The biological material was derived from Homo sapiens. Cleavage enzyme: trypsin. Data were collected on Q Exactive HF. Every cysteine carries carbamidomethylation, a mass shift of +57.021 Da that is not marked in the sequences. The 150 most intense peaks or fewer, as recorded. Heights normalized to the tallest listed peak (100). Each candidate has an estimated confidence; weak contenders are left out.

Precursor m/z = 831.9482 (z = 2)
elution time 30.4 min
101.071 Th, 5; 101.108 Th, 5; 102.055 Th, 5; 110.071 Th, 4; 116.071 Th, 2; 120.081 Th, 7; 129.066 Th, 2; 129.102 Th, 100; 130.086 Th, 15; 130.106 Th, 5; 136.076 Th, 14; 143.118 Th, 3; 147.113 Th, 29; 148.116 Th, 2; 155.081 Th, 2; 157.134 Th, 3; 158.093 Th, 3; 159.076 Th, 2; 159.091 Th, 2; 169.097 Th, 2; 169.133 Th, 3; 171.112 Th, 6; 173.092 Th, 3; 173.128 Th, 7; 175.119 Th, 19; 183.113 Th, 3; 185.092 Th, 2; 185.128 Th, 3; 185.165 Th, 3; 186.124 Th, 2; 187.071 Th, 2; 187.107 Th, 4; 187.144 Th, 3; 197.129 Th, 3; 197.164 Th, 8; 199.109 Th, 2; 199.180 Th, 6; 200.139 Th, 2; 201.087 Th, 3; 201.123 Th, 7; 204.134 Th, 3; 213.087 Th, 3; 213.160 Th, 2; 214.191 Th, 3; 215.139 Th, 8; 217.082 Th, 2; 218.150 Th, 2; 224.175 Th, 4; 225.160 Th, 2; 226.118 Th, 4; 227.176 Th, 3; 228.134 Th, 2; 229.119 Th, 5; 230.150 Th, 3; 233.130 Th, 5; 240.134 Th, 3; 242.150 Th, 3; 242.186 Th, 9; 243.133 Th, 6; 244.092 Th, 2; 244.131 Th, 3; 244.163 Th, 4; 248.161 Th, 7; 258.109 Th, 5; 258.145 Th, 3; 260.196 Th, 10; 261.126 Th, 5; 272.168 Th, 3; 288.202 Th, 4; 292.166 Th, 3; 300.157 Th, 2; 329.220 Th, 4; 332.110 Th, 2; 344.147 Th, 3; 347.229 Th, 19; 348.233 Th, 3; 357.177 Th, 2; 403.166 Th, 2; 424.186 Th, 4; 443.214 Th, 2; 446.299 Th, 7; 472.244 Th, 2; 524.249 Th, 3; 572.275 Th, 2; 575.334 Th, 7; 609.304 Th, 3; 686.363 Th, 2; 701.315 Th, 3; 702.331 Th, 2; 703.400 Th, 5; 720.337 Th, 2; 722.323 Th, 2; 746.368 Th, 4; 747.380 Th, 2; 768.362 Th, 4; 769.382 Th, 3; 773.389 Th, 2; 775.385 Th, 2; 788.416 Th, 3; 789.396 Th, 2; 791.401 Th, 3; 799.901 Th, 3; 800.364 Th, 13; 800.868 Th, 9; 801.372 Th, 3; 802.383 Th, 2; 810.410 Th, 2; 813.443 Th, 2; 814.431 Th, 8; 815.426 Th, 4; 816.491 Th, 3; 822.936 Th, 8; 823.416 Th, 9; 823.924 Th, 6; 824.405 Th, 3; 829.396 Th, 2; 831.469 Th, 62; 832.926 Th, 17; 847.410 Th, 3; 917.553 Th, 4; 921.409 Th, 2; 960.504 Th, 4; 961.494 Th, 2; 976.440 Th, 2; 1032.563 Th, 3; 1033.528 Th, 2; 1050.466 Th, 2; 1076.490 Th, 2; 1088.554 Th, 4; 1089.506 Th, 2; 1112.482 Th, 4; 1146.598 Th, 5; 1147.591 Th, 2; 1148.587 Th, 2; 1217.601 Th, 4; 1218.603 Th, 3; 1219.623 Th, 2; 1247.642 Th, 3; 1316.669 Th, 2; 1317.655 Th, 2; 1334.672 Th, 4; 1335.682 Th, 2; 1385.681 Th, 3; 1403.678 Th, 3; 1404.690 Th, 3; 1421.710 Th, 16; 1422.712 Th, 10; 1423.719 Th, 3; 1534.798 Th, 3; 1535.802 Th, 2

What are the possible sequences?
AGISKTCEIEVSQLK (0.90)

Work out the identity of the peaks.
- a2, 101.071
- imm(K), 101.108
- imm(E), 102.055
- b2, 129.066
- y1-H2O, 129.102
- y1-NH3, 130.086
- y1-H2O+i, 130.106
- y1, 147.113
- y1+i, 148.116
- int GIS-H2O, 240.134
- b3, 242.150
- y2-H2O, 242.186
- int GIS, 258.145
- y2, 260.196
- int ISK, 329.220
- int CEI, 403.166
- y6-NH3, 686.363
- b7-NH3, 701.315
- b13^2, 702.331
- y6, 703.400
- y7, 816.491
- precursor-H2O^2, 822.936
- precursor-NH3^2, 823.416
- precursor-NH3^2+i, 823.924
- b8-H2O, 829.396
- b8, 847.410
- b10, 1089.506
- y11-H2O, 1316.669
- y11-NH3, 1317.655
- y11, 1334.672
- y11+i, 1335.682
- b13-H2O, 1385.681
- b13, 1403.678
- b13+i, 1404.690
- y12, 1421.710
- y12+i, 1422.712
- y12+2i, 1423.719
- y13, 1534.798
- y13+i, 1535.802

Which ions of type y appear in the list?
y1, y2, y6, y7, y11, y12 and y13.

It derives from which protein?
Titin (TTN, Q8WZ42), residues 28439 to 28453.

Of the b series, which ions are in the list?
b2, b3, b8, b10 and b13.